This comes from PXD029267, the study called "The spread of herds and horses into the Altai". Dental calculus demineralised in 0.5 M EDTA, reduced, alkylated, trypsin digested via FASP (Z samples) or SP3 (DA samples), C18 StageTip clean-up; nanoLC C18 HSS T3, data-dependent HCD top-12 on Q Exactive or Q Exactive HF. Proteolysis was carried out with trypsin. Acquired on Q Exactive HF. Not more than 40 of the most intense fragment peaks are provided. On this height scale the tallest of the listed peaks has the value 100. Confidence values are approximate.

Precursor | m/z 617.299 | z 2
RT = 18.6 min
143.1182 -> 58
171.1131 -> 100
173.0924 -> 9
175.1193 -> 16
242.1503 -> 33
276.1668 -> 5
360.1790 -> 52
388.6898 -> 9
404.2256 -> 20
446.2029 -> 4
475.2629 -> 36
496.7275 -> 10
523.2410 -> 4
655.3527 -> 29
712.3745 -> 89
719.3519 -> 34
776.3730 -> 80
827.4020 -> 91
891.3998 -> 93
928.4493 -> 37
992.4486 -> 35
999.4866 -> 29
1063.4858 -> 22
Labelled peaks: y1+ +R = 175.1193 | y2+ +T = 276.1668 | y3+ +Q = 404.2256 | y4+ +A = 475.2629 | y6+ +PM(+15.99) = 719.3519 | y6++ = 360.1790 | y7+ +G = 776.3730 | y7++ = 388.6898 | y8+ +D = 891.3998 | y8++ = 446.2029 | y9+ +T = 992.4486 | y9++ = 496.7275 | y10+ +A = 1063.4858 | b2+ +VA = 171.1131 | b3+ +A = 242.1503 | y6-CH4SO+ = 655.3527 | y7-CH4SO+ = 712.3745 | y8-CH4SO+ = 827.4020 | y9-CH4SO+ = 928.4493 | y10-CH4SO+ = 999.4866 | y10-H2O++ = 523.2410 | a2+ = 143.1182 | internal-AT = 173.0924
Candidate: VAATDGPM(+15.99)AQTR [55%]; else VAATDGP(+15.99)MAQTR [40%]
Observed mass: 1232.583 Da